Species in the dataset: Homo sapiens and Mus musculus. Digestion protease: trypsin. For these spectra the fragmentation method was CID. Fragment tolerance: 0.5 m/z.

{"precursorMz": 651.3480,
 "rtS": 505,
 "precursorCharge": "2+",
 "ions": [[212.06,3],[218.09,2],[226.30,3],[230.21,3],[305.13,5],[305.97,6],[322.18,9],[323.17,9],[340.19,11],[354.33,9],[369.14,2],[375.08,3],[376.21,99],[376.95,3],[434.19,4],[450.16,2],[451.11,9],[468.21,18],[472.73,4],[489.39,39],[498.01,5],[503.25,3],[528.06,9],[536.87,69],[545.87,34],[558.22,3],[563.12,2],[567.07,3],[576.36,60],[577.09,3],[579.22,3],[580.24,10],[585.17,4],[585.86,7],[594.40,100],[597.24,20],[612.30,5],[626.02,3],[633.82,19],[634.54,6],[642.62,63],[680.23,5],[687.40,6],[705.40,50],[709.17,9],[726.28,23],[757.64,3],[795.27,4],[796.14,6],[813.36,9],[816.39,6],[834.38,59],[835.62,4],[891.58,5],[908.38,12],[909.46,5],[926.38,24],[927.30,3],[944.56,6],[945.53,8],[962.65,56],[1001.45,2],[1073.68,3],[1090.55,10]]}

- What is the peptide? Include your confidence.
  1) NPQQEESLK[+229.1629] (99%)

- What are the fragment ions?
  376.21 [y1]; 489.39 [y2]; 576.36 [y3]; 705.40 [y4]; 834.38 [y5]; 962.65 [y6]; 1090.55 [y7]; 545.87 [y7^2]; 594.40 [y8^2]; 212.06 [b2]; 340.19 [b3]; 468.21 [b4]; 597.24 [b5]; 726.28 [b6]; 813.36 [b7]; 926.38 [b8]; 687.40 [y4-H2O]; 816.39 [y5-H2O]; 944.56 [y6-H2O]; 945.53 [y6-NH3]; 322.18 [b3-H2O]; 323.17 [b3-NH3]; 450.16 [b4-H2O]; 451.11 [b4-NH3]; 579.22 [b5-H2O]; 580.24 [b5-NH3]; 709.17 [b6-NH3]; 795.27 [b7-H2O]; 908.38 [b8-H2O]; 642.62 [parent-H2O^2]; 927.30 [b8 iso1]